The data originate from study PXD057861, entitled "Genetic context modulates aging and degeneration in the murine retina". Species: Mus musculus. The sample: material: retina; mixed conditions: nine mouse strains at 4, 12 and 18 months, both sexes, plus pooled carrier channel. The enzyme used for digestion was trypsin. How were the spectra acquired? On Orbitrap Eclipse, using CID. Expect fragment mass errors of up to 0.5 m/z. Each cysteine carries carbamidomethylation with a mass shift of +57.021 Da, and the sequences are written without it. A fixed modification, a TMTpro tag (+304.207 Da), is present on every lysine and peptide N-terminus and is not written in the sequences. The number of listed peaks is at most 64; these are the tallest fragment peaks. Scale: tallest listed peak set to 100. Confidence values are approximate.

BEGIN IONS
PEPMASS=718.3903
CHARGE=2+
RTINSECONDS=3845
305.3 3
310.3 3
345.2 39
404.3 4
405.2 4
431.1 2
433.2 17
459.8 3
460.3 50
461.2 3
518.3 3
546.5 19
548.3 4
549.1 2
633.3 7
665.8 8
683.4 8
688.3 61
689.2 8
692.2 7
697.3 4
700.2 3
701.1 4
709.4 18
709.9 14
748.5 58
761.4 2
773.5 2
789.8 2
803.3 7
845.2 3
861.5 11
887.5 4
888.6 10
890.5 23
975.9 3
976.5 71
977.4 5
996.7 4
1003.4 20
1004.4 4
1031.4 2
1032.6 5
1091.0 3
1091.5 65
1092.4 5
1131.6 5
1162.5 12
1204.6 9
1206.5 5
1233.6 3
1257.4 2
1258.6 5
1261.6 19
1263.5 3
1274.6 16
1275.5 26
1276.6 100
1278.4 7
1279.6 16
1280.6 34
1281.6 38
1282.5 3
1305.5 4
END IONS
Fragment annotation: {"y3": 345.2, "y4": 460.3, "y6": 688.3, "y7": 803.3, "y8": 890.5, "y9": 1003.4, "b1": 433.2, "b2": 546.5, "b3": 633.3, "b4": 748.5, "b5": 861.5, "b6": 976.5, "b7": 1091.5, "b8": 1162.5, "b9": 1261.6, "a1": 405.2, "a2": 518.3, "p-18^2": 709.4, "y4 M+1": 461.2, "y6 M+1": 689.2, "b6 M+1": 977.4, "y9 M+1": 1004.4, "b7 M+1": 1092.4}
Best candidate: QISDIDDAVR (0.99)
Mods: only the fixed ones
Elemental formula: C54[13C]7H103N15[15N]2O22
Cleavages seen: 9 of 9
Protein's organism: Mus musculus
Cleavage: one end was not made by the enzyme